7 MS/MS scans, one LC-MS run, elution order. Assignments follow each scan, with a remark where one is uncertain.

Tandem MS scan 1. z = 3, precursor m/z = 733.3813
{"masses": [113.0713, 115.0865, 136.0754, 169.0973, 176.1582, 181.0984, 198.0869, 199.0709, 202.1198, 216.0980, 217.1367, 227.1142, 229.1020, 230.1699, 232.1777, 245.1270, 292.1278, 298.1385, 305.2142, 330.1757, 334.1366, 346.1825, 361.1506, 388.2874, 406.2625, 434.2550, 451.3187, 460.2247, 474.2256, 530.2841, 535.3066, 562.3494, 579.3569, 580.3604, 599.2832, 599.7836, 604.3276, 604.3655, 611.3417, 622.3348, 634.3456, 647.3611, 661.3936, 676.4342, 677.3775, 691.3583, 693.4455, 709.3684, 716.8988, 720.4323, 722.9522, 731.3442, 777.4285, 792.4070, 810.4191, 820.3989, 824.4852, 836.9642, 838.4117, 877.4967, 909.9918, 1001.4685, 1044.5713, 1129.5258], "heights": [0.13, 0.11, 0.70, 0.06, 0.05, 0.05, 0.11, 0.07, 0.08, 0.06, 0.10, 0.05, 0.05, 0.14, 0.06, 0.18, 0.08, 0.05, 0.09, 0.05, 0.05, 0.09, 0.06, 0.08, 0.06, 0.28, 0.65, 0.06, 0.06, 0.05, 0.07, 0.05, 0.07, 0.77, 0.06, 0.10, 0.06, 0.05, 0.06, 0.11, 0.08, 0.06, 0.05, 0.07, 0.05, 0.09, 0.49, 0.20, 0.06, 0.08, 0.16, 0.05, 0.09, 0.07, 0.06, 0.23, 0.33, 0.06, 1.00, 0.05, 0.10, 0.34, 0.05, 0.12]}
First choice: [TMTpro]-ETSSEYQ[Deamidated]SRMLEK[TMTpro] isolated at M+1
Est. probability: 0.85
Not ruled out: [TMTpro]-ETSSEYQSRMLEK[TMTpro] isolated at M+2 (0.05)
Deamidation and a 13C precursor both add about 1 Da.
Fragment ions (top candidate): 136.0754 Imm-Y; 305.2142 intact tag; 406.2625 a_1; 434.2550 b_1; 451.3187 y_1; 535.3066 b_2; 562.3494 y_2-H2O; 580.3604 y_2; 604.3276 b_3-H2O; 622.3348 b_3; 691.3583 b_4-H2O; 693.4455 y_3; 709.3684 b_4; 810.4191 a_5; 820.3989 b_5-H2O; 824.4852 y_4; 838.4117 b_5; 1001.4685 b_6

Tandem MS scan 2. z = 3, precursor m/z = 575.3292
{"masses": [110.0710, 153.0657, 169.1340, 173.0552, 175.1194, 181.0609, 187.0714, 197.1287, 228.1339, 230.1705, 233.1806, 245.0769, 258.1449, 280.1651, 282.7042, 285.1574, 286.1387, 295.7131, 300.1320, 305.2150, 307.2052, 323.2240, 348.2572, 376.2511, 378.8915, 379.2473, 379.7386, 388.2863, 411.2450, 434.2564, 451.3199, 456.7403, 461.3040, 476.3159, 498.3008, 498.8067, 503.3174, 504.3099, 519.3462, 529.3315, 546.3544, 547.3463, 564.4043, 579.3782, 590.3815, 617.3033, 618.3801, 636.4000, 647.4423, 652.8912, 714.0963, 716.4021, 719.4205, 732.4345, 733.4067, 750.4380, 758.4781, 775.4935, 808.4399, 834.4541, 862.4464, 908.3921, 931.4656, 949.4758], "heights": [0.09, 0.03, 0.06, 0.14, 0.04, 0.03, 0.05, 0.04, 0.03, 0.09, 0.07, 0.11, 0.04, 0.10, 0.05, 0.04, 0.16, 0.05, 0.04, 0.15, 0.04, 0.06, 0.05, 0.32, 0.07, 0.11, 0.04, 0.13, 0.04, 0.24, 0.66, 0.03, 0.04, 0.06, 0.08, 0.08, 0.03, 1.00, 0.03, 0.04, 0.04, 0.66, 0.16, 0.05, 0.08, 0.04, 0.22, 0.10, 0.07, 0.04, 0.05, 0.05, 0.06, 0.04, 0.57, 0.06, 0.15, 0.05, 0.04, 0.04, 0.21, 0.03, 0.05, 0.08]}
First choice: [TMTpro]-ELADESQT[Dehydrated]LK[TMTpro]
Est. probability: 0.90
Fragment ions: 169.1340 internal T[Dehydrated]L-CO; 187.0714 internal AD; 197.1287 internal T[Dehydrated]L; 245.0769 internal DE; 282.7042 y_2 2+; 305.2150 intact tag; 379.2473 y_4-H2O 2+; 379.7386 y_4-NH3 2+; 434.2564 b_1; 451.3199 y_1; 519.3462 a_2; 529.3315 b_2-H2O; 547.3463 b_2; 564.4043 y_2; 590.3815 a_3; 618.3801 b_3; 647.4423 y_3; 733.4067 b_4; 758.4781 y_4-NH3; 775.4935 y_4; 834.4541 a_5; 862.4464 b_5; 931.4656 b_6-H2O; 949.4758 b_6

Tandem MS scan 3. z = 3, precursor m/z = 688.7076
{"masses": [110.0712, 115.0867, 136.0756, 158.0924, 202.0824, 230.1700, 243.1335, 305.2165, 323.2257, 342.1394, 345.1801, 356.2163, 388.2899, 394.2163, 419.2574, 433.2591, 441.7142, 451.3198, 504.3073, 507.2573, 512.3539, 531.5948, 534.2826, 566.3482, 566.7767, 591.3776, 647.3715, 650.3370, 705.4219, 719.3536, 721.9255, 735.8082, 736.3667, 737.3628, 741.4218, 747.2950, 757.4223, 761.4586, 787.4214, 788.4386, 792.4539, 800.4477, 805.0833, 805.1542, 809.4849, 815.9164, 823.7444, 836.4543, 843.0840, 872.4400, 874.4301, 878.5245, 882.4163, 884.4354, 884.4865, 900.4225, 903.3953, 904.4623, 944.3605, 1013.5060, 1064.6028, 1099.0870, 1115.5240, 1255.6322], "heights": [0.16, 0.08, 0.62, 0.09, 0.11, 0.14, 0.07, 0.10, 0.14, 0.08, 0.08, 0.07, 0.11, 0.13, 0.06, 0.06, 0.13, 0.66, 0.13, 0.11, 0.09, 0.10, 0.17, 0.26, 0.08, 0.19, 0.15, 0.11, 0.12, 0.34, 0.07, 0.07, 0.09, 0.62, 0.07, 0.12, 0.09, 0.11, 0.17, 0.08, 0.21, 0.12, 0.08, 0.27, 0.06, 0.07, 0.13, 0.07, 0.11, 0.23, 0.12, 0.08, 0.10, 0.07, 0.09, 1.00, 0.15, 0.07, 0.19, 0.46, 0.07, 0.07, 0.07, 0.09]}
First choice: [TMTpro]-EESSYILESN[Deamidated]RK[TMTpro]
Est. probability: 0.90
Fragment ions: 136.0756 Imm-Y; 243.1335 internal LE; 305.2165 intact tag; 356.2163 internal ILE; 451.3198 y_1; 650.3370 b_3; 705.4219 y_3-NH3; 719.3536 b_4-H2O; 737.3628 b_4; 792.4539 y_4-NH3; 809.4849 y_4; 882.4163 b_5-H2O; 900.4225 b_5; 1013.5060 b_6; 1255.6322 b_8

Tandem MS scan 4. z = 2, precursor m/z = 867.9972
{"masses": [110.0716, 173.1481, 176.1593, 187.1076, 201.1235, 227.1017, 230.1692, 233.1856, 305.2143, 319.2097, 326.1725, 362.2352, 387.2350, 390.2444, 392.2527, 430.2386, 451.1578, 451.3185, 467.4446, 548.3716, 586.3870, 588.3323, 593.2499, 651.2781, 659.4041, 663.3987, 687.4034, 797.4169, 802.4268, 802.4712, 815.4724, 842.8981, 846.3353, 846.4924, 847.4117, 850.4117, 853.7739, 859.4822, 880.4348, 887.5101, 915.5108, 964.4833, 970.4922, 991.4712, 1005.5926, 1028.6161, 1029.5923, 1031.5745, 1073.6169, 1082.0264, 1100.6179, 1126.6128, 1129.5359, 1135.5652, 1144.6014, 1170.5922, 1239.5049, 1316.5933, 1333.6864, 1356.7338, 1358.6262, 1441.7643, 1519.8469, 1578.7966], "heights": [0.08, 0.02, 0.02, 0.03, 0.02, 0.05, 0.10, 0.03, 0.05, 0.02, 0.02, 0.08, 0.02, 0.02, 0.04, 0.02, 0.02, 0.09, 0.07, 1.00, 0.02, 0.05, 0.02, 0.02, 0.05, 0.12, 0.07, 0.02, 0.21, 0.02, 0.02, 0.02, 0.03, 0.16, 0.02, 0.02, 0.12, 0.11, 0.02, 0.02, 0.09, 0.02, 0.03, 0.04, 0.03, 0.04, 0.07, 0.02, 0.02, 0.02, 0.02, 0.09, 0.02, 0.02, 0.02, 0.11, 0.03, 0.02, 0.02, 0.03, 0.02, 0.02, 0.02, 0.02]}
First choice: [TMTpro]-GPEVDIRDPK[TMTpro] isolated at M+1
Est. probability: 0.90
Fragment ions: 227.1017 internal PE; 305.2143 intact tag; 326.1725 internal PEV; 362.2352 b_1; 451.3185 y_1; 548.3716 y_2; 588.3323 b_3; 659.4041 a_4; 663.3987 y_3; 687.4034 b_4; 802.4268 b_5; 802.4712 y_4-NH3; 887.5101 a_6; 915.5108 b_6; 1029.5923 y_6-H2O

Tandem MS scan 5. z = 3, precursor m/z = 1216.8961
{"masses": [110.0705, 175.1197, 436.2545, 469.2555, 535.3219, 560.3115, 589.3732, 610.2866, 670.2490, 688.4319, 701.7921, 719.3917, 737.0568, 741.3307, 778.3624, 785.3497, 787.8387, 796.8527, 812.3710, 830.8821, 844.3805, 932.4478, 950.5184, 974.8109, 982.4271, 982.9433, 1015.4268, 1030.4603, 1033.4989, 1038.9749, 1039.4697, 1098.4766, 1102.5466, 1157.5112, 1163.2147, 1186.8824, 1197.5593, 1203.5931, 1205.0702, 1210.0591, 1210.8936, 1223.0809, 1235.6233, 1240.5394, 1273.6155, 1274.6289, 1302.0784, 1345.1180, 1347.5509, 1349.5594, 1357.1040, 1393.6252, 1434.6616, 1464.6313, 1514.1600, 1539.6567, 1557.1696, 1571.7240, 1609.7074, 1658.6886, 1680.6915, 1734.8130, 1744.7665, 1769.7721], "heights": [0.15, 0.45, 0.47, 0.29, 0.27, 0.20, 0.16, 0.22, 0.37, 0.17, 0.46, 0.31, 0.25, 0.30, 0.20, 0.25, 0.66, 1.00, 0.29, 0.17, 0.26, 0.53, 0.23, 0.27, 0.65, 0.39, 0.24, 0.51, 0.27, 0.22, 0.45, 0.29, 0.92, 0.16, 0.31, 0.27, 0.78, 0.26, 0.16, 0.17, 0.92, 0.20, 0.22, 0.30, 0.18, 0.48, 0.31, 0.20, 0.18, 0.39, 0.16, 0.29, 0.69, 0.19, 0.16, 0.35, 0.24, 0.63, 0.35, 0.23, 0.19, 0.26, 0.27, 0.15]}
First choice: [TMTpro]-MVQEQC[Carbamidomethyl]C[Carbamidomethyl]HSQLEELHC[Carbamidomethyl]ATGISLANEQDR isolated at M+1
Est. probability: 0.99
Fragment ions: 110.0705 Imm-H; 175.1197 y_1; 436.2545 b_1; 535.3219 b_2; 787.8387 b_10-H2O 2+; 796.8527 b_10 2+; 844.3805 b_11-H2O 2+; 932.4478 y_8; 982.4271 b_13 2+; 1030.4603 b_14-NH3 2+; 1038.9749 b_14 2+; 1039.4697 b_14 2+ M+1; 1102.5466 y_10; 1203.5931 y_11; 1210.8936 precursor-NH3 3+; 1240.5394 b_7; 1274.6289 y_12; 1302.0784 b_19 2+; 1393.6252 b_21-NH3 2+; 1434.6616 y_13; 1464.6313 b_9; 1557.1696 y_26 2+; 1571.7240 y_14

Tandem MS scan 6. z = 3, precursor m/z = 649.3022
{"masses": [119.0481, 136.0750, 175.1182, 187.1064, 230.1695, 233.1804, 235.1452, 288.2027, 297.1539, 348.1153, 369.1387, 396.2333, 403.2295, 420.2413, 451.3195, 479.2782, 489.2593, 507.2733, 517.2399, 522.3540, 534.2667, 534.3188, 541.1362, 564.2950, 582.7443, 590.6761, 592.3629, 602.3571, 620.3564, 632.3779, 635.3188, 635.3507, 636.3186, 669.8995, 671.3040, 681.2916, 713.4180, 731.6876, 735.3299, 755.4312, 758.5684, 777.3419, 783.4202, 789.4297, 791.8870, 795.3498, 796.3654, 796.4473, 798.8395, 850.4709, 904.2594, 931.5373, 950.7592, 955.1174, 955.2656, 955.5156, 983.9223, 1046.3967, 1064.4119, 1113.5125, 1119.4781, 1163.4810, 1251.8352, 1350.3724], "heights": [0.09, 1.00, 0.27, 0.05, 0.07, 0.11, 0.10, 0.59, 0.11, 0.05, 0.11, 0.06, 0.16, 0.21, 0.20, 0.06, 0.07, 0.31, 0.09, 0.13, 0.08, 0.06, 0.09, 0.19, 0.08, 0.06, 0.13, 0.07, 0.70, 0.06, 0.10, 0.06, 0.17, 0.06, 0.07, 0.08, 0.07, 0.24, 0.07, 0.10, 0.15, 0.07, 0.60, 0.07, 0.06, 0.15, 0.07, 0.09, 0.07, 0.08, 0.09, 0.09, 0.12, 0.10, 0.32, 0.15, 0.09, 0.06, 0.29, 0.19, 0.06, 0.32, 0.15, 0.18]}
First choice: [TMTpro]-DSLYVDGD[Dehydrated]C[Carbamidomethyl]TMDIR
Est. probability: 0.45
Not ruled out: [TMTpro]-DSLYVD[Dehydrated]GDC[Carbamidomethyl]TMDIR (0.45)
Positional isomers that this scan does not fully resolve.
Fragment ions (top candidate): 136.0750 Imm-Y; 175.1182 y_1; 288.2027 y_2; 369.1387 internal VDGD[Dehydrated]; 403.2295 y_3; 420.2413 b_1; 479.2782 a_2; 489.2593 b_2-H2O; 507.2733 b_2; 517.2399 y_4-NH3; 534.2667 y_4; 592.3629 a_3; 620.3564 b_3; 635.3188 y_5; 777.3419 y_6-H2O; 783.4202 b_4; 795.3498 y_6; 1046.3967 y_9-H2O; 1064.4119 y_9; 1163.4810 y_10

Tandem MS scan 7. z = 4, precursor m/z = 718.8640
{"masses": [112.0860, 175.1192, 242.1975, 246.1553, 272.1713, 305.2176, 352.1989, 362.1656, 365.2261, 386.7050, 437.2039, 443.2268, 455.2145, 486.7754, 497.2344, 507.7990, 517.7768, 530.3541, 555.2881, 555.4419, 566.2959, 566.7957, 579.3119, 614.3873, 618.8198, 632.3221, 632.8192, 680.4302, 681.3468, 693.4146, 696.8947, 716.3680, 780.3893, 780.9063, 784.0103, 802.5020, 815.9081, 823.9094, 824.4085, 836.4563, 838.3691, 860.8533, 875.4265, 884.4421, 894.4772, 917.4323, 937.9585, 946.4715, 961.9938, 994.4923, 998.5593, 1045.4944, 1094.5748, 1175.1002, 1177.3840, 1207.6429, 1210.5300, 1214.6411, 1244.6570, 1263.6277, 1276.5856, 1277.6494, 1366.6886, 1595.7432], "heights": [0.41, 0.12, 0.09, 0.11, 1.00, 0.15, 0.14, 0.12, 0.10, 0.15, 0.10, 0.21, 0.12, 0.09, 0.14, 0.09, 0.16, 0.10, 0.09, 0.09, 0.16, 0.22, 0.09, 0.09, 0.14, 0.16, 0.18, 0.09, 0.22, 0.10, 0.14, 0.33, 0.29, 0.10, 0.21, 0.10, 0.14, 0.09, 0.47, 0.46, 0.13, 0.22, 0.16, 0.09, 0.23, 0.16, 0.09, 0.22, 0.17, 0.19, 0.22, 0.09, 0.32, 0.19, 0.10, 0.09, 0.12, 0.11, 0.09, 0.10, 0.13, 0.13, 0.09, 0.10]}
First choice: [TMTpro]-AEQDREVMPAQSMPLPTELGDPR isolated at M+1
Est. probability: 0.90
Fragment ions: 112.0860 Imm-R-NH3; 175.1192 y_1; 272.1713 y_2; 566.7957 b_7 2+; 632.3221 b_8 2+; 632.8192 b_8 2+ M+1; 716.3680 b_10 2+; 780.3893 b_11 2+; 823.9094 b_12 2+; 824.4085 b_12 2+ M+1; 884.4421 y_8; 937.9585 b_14 2+; 994.4923 b_15 2+; 1094.5748 y_10; 1263.6277 b_8

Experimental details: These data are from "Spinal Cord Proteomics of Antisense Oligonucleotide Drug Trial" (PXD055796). Taxonomy: Homo sapiens. Recorded for this sample: run type: fraction series; material: spinal cord tissue; extract: high-pH reversed-phase peptide fraction; fraction: 55. Enzyme: trypsin. The instrument in this experiment was Orbitrap Astral; ions were fragmented by HCD.